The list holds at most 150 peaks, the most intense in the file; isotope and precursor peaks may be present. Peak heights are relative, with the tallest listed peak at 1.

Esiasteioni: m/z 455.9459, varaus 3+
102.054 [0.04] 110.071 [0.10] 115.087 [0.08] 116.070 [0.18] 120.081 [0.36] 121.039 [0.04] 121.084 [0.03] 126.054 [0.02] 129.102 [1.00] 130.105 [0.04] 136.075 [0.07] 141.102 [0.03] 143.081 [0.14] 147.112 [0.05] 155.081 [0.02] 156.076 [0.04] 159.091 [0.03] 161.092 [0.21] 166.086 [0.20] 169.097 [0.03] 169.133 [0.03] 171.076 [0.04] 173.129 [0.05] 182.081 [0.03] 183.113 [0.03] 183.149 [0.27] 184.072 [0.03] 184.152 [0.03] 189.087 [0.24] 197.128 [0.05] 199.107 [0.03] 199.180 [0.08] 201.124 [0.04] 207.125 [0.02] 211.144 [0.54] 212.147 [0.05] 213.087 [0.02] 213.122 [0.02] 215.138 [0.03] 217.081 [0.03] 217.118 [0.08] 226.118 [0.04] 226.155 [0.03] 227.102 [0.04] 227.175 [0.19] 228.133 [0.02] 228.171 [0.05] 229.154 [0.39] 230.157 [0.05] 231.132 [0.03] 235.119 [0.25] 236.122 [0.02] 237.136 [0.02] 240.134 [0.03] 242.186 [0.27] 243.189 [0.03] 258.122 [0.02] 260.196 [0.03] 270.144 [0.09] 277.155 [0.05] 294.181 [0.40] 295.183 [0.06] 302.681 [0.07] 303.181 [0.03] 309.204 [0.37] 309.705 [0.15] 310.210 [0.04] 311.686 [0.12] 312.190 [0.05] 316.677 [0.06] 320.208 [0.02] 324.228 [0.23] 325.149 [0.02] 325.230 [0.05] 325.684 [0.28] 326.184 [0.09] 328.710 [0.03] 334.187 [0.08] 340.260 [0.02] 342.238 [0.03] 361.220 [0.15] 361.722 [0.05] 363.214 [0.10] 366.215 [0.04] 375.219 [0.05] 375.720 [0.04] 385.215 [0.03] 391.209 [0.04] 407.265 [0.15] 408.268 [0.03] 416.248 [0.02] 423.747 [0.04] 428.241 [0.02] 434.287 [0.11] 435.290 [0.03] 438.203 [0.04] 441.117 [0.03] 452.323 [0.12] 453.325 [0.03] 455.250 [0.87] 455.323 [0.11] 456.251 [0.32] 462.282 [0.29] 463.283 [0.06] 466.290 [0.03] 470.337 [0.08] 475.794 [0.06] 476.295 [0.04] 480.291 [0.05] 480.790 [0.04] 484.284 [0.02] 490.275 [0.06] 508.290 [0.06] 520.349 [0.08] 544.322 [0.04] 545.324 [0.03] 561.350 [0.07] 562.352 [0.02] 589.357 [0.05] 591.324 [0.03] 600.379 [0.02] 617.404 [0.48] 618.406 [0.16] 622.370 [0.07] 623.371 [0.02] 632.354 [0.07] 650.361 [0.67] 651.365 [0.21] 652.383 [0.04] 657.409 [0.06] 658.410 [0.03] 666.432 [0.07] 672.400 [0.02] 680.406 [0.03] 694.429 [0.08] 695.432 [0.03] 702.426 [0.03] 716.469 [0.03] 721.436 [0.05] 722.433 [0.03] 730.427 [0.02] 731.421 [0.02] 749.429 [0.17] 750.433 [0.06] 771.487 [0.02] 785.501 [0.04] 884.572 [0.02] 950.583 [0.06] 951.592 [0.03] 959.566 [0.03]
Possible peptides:
- STVKPHVPLIKF (confidence 0.99)
Modified residues: none
Formula: C66H108N16O15
Monoisotopic mass: 1364.8180 Da
Cleavages seen: 8 of 11
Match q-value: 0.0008
Protein's organism: Diaphorina citri
Order not shown by the fragments: S1-T2, V3-K4, P5-H6
Labelled peaks:
110.071 H immonium
120.081 F immonium
121.084 F immonium+i
161.092 a2
166.086 y1
171.076 b2-H2O
189.087 b2
270.144 b3-H2O
277.155 y2-NH3
294.181 y2
295.183 y2+i
309.204 y5^2
309.705 y5^2+i
310.210 internal VPL
316.677 b6-H2O^2
324.228 internal PLI
325.230 internal PLI+i
325.684 b6^2
326.184 b6^2+i
334.187 internal PHV
363.214 internal KPH
366.215 b7-H2O^2
375.219 b7^2
375.720 b7^2+i
407.265 y3
408.268 y3+i
416.248 b4
423.747 b8^2
452.323 internal PLIK
453.325 internal PLIK+i
462.282 internal VKPH
463.283 internal VKPH+i
475.794 y8^2
476.295 y8^2+i
480.291 b9^2
480.790 b9^2+i
520.349 y4
544.322 internal PHVPL
600.379 y5-NH3
617.404 y5
618.406 y5+i
622.370 a6
623.371 a6+i
632.354 b6-H2O
650.361 b6
651.365 b6+i
657.409 internal PHVPLI
658.410 internal PHVPLI+i
716.469 y6
721.436 a7
722.433 a7+i
731.421 b7-H2O
749.429 b7
750.433 b7+i
950.583 y8
951.592 y8+i
959.566 b9

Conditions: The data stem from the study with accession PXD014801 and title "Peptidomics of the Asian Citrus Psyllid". Sample species: Diaphorina citri. Enzyme field: none; sample not digested. Run on Orbitrap Fusion Lumos.